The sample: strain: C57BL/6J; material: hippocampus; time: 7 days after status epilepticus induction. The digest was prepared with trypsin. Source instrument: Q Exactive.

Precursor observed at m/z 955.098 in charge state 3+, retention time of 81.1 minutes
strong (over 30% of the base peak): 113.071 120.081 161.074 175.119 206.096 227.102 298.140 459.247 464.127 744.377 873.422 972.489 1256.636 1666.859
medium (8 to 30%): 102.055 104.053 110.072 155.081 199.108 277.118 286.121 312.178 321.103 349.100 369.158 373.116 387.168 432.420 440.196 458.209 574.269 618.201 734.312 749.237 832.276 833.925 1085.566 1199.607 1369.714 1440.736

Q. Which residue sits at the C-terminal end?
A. Arginine (R).

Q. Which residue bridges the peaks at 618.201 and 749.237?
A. The observed gap, 131.036, agrees with the residue mass of methionine (M), 131.040.

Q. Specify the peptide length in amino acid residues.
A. The peptide is 25 residues long.

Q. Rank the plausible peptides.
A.
  (cam)-MC(cam)DPGMTAFEPEALGNLVEGLDFHR (90%)

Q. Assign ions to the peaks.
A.
175.12	y1
312.18	y2
459.25	y3
574.27	y4
744.38	y6
873.42	y7
972.49	y8
1085.57	y9
1199.61	y10
1256.64	y11
1369.71	y12
1666.86	y15
833.93	y15(2+)
349.10	b2
464.13	b3
618.20	b5
749.24	b6
832.28	b7-18
161.07	a1
321.10	a2
155.08	int. PG
199.11	int. EP-28
227.10	int. EP
277.12	int. FE
286.12	int. PGM
298.14	int. PEA
373.12	int. C(cam)DP
387.17	int. PGMT
458.21	int. PGMTA
102.06	immonium E
104.05	immonium M
110.07	immonium H
120.08	immonium F

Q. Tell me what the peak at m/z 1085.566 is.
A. The ion y9 accounts for m/z 1085.566: the last 9 residues (LVEGLDFHR), charge 1+.